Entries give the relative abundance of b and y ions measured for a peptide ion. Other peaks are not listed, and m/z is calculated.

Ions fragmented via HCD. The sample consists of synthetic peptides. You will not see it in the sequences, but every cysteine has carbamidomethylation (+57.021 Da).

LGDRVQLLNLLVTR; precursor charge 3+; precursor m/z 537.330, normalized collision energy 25
171.11 -> I=2.4 <b(2)>
175.12 -> I=4.4 <y(1)>
188.12 -> I=0.4 <y(3)++>
244.66 -> I=3.1 <y(4)++>
271.16 -> I=0.4 <b(5)++>
276.17 -> I=10.6 <y(2)>
286.14 -> I=0.6 <b(3)>
301.21 -> I=4.0 <y(5)++>
335.19 -> I=17.6 <b(6)++>
358.23 -> I=4.4 <y(6)++>
375.24 -> I=65.5 <y(3)>
391.73 -> I=33.4 <b(7)++>
414.77 -> I=3.0 <y(7)++>
442.24 -> I=1.3 <b(4)>
448.27 -> I=17.5 <b(8)++>
471.31 -> I=0.8 <y(8)++>
488.32 -> I=89.4 <y(4)>
505.29 -> I=42.7 <b(9)++>
535.34 -> I=0.3 <y(9)++>
541.31 -> I=3.2 <b(5)>
561.84 -> I=31.5 <b(10)++>
601.40 -> I=38.2 <y(5)>
618.38 -> I=2.2 <b(11)++>
662.92 -> I=1.5 <y(11)++>
667.91 -> I=0.7 <b(12)++>
669.37 -> I=29.6 <b(6)>
715.45 -> I=100.0 <y(6)>
720.44 -> I=7.5 <y(12)++>
748.95 -> I=23.4 <y(13)++>
782.45 -> I=59.8 <b(7)>
828.53 -> I=12.7 <y(7)>
895.54 -> I=19.6 <b(8)>
941.61 -> I=4.0 <y(8)>
1009.58 -> I=20.9 <b(9)>
1122.66 -> I=6.5 <b(10)>
1235.75 -> I=0.4 <b(11)>

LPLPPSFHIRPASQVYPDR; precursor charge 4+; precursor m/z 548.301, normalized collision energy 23
175.12 -> I=3.3 <y(1)>
194.10 -> I=0.5 <y(3)++>
211.14 -> I=17.2 <b(2)>
275.63 -> I=1.8 <y(4)++>
324.23 -> I=4.6 <b(3)>
387.20 -> I=11.9 <y(3)>
445.25 -> I=0.7 <b(8)++>
480.26 -> I=3.6 <y(12)+++>
514.62 -> I=5.2 <b(14)+++>
529.28 -> I=0.8 <y(13)+++>
547.65 -> I=11.2 <b(15)+++>
550.26 -> I=8.5 <y(4)>
590.64 -> I=5.2 <y(15)+++>
594.81 -> I=0.8 <y(10)++>
622.99 -> I=100.0 <y(16)+++>
649.33 -> I=4.0 <y(5)>
651.35 -> I=4.2 <y(11)++>
660.69 -> I=33.3 <y(17)+++>
693.04 -> I=22.5 <y(18)+++>
719.88 -> I=1.8 <y(12)++>
771.43 -> I=6.3 <b(14)++>
820.97 -> I=6.3 <b(15)++>
885.46 -> I=7.1 <y(15)++>
933.98 -> I=4.5 <y(16)++>

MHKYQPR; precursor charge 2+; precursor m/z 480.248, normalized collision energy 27
175.12 -> I=11.0 <y(1)>
269.11 -> I=65.6 <b(2)>
272.17 -> I=11.6 <y(2)>
414.73 -> I=57.7 <y(6)++>
563.29 -> I=38.4 <y(4)>
691.39 -> I=100.0 <y(5)>
828.45 -> I=9.5 <y(6)>

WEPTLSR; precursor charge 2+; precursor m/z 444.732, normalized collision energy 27
175.12 -> I=2.6 <y(1)>
262.15 -> I=1.7 <y(2)>
287.17 -> I=27.7 <y(5)++>
316.13 -> I=13.7 <b(2)>
375.24 -> I=3.1 <y(3)>
476.28 -> I=6.4 <y(4)>
573.34 -> I=100.0 <y(5)>
702.38 -> I=6.1 <y(6)>

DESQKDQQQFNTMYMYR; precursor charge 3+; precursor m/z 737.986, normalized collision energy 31
175.12 -> I=25.9 <y(1)>
245.08 -> I=63.5 <b(2)>
332.11 -> I=6.6 <b(3)>
338.18 -> I=19.7 <y(2)>
416.18 -> I=6.7 <b(7)++>
460.17 -> I=5.2 <b(4)>
469.22 -> I=30.9 <y(3)>
480.21 -> I=15.3 <b(8)++>
544.24 -> I=18.0 <b(9)++>
632.29 -> I=68.1 <y(4)>
703.29 -> I=16.6 <b(6)>
725.32 -> I=10.9 <b(12)++>
763.33 -> I=59.0 <y(5)>
831.35 -> I=18.6 <b(7)>
864.37 -> I=55.1 <y(6)>
876.90 -> I=14.5 <y(13)++>
959.41 -> I=20.8 <b(8)>
978.42 -> I=100.0 <y(7)>
984.44 -> I=14.1 <y(15)++>
1087.47 -> I=13.8 <b(9)>
1125.49 -> I=58.3 <y(8)>
1253.54 -> I=22.3 <y(9)>

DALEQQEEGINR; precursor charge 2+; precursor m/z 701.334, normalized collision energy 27
175.12 -> I=16.0 <y(1)>
187.07 -> I=71.4 <b(2)>
289.16 -> I=65.3 <y(2)>
300.16 -> I=94.5 <b(3)>
359.18 -> I=0.8 <y(6)++>
402.25 -> I=12.4 <y(3)>
423.21 -> I=3.7 <y(7)++>
429.20 -> I=49.7 <b(4)>
459.27 -> I=84.6 <y(4)>
487.24 -> I=19.8 <y(8)++>
551.76 -> I=9.1 <y(9)++>
557.26 -> I=15.0 <b(5)>
588.31 -> I=68.0 <y(5)>
608.30 -> I=25.5 <y(10)++>
643.82 -> I=1.6 <y(11)++>
685.32 -> I=11.5 <b(6)>
717.35 -> I=90.4 <y(6)>
814.36 -> I=7.8 <b(7)>
845.41 -> I=97.8 <y(7)>
943.40 -> I=3.6 <b(8)>
973.47 -> I=100.0 <y(8)>
1000.42 -> I=3.6 <b(9)>
1102.51 -> I=79.6 <y(9)>
1113.51 -> I=2.7 <b(10)>
1215.60 -> I=8.2 <y(10)>

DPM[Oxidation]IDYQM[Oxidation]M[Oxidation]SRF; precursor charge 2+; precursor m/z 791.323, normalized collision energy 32
166.09 -> I=1.0 <y(1)>
213.09 -> I=15.6 <b(2)>
322.19 -> I=10.6 <y(2)>
360.12 -> I=100.0 <b(3)>
409.22 -> I=24.5 <y(3)>
473.21 -> I=28.0 <b(4)>
497.71 -> I=2.2 <y(7)++>
555.22 -> I=4.5 <y(8)++>
556.25 -> I=14.7 <y(4)>
588.23 -> I=20.2 <b(5)>
611.77 -> I=2.5 <y(9)++>
685.28 -> I=1.8 <y(10)++>
703.29 -> I=17.3 <y(5)>
733.81 -> I=18.0 <y(11)++>
751.30 -> I=7.8 <b(6)>
831.35 -> I=22.9 <y(6)>
879.36 -> I=1.7 <b(7)>
994.41 -> I=33.0 <y(7)>
1109.44 -> I=63.7 <y(8)>
1222.52 -> I=25.6 <y(9)>
1369.56 -> I=3.9 <y(10)>

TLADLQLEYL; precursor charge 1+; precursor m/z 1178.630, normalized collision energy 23
401.20 -> I=5.9 <b(4)>
514.29 -> I=15.7 <b(5)>
642.35 -> I=50.7 <b(6)>
665.35 -> I=18.4 <y(5)>
755.43 -> I=66.7 <b(7)>
778.43 -> I=4.5 <y(6)>
884.47 -> I=100.0 <b(8)>
964.50 -> I=5.6 <y(8)>
1047.54 -> I=96.3 <b(9)>

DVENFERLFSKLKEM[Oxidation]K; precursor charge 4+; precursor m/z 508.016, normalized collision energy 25
147.11 -> I=0.7 <y(1)>
215.10 -> I=10.3 <b(2)>
294.15 -> I=0.4 <y(2)>
332.69 -> I=0.3 <y(5)++>
344.15 -> I=0.8 <b(3)>
475.60 -> I=0.9 <y(11)+++>
513.79 -> I=0.7 <y(8)++>
524.63 -> I=1.1 <y(12)+++>
551.29 -> I=0.3 <y(4)>
562.64 -> I=11.8 <y(13)+++>
570.33 -> I=0.5 <y(9)++>
605.65 -> I=100.0 <y(14)+++>
638.68 -> I=1.2 <y(15)+++>
648.38 -> I=0.5 <y(10)++>
786.43 -> I=0.6 <y(12)++>

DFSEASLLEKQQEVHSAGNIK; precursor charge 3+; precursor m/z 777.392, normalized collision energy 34
147.11 -> I=39.0 <y(1)>
216.13 -> I=6.3 <y(4)++>
260.20 -> I=15.2 <y(2)>
263.10 -> I=100.0 <b(2)>
350.13 -> I=36.0 <b(3)>
363.70 -> I=18.5 <y(7)++>
374.24 -> I=9.9 <y(3)>
413.23 -> I=7.4 <y(8)++>
431.26 -> I=24.9 <y(4)>
479.18 -> I=8.6 <b(4)>
502.30 -> I=24.8 <y(5)>
550.21 -> I=9.9 <b(5)>
589.33 -> I=66.0 <y(6)>
637.25 -> I=6.6 <b(6)>
669.86 -> I=30.2 <y(12)++>
726.39 -> I=70.4 <y(7)>
734.38 -> I=24.3 <y(13)++>
790.92 -> I=33.3 <y(14)++>
825.46 -> I=27.8 <y(8)>
847.47 -> I=11.4 <y(15)++>
890.98 -> I=35.6 <y(16)++>
926.50 -> I=35.3 <y(17)++>
954.50 -> I=23.4 <y(9)>
991.02 -> I=11.9 <y(18)++>
1034.54 -> I=31.5 <y(19)++>
1035.99 -> I=6.3 <b(19)++>
1082.56 -> I=21.2 <y(10)>
1210.62 -> I=20.9 <y(11)>
1338.71 -> I=16.5 <y(12)>
1467.76 -> I=14.1 <y(13)>

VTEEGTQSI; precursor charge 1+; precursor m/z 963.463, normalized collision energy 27
132.10 -> I=8.9 <y(1)>
201.12 -> I=12.8 <b(2)>
330.17 -> I=41.9 <b(3)>
347.19 -> I=54.3 <y(3)>
448.24 -> I=23.0 <y(4)>
459.21 -> I=38.6 <b(4)>
505.26 -> I=27.5 <y(5)>
516.23 -> I=29.8 <b(5)>
617.28 -> I=56.8 <b(6)>
634.30 -> I=76.4 <y(6)>
745.34 -> I=100.0 <b(7)>
763.35 -> I=33.9 <y(7)>
832.37 -> I=61.2 <b(8)>
864.39 -> I=7.4 <y(8)>

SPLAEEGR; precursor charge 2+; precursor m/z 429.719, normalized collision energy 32
175.12 -> I=11.4 <y(1)>
185.09 -> I=30.2 <b(2)>
232.14 -> I=19.4 <y(2)>
298.18 -> I=11.3 <b(3)>
361.18 -> I=14.7 <y(3)>
369.21 -> I=4.7 <b(4)>
386.20 -> I=24.9 <y(7)++>
490.23 -> I=26.8 <y(4)>
498.26 -> I=1.1 <b(5)>
561.26 -> I=100.0 <y(5)>
674.35 -> I=79.6 <y(6)>
771.40 -> I=5.2 <y(7)>